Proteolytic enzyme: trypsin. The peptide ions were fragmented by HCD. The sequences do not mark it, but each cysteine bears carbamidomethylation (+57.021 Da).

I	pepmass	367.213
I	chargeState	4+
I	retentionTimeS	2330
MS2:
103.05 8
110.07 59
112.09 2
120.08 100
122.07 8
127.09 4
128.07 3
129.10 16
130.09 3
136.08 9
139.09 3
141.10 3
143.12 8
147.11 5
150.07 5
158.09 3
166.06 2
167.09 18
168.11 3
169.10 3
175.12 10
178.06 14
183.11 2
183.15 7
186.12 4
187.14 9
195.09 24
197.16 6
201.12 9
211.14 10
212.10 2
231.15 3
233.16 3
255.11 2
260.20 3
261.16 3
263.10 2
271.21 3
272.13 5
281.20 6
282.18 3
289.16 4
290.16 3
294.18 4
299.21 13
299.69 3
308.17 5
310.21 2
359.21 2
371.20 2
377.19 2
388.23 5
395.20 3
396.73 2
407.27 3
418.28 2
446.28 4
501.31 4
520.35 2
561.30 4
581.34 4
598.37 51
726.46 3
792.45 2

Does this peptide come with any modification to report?
The answer is no.

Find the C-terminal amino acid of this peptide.
Arginine [R].

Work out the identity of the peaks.
110.07 -> imm. H, 112.09 -> imm. R-NH3, 120.08 -> imm. F, 141.10 -> b3-H2O^2+, 158.09 -> y1-NH3, 167.09 -> int. GH-CO, 168.11 -> b2-H2O, 169.10 -> b2-NH3, 175.12 -> y1, 183.15 -> int. PL-CO, 186.12 -> b2, 195.09 -> int. GH, 211.14 -> int. PL, 233.16 -> int. LF-CO, 261.16 -> int. LF, 263.10 -> int. FD, 271.21 -> a3, 272.13 -> y2-NH3, 281.20 -> b3-H2O, 282.18 -> b3-NH3, 289.16 -> y2, 290.16 -> b8^3+, 299.21 -> b3, 299.69 -> y5^2+, 308.17 -> int. LGH, 310.21 -> int. PLV, 371.20 -> y3-NH3, 388.23 -> y3, 396.73 -> y7^2+, 418.28 -> a4, 446.28 -> b4, 501.31 -> y4, 561.30 -> b5, 581.34 -> y5-NH3, 598.37 -> y5, 792.45 -> y7

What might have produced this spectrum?
KGLFDLGHPLVNR (confidence 99%)

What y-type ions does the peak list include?
y1, y2, y3, y4, y5 and y7.

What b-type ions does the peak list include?
b2, b3, b4, b5 and b8.

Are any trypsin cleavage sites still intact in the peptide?
Yes: after K1 (1 in all).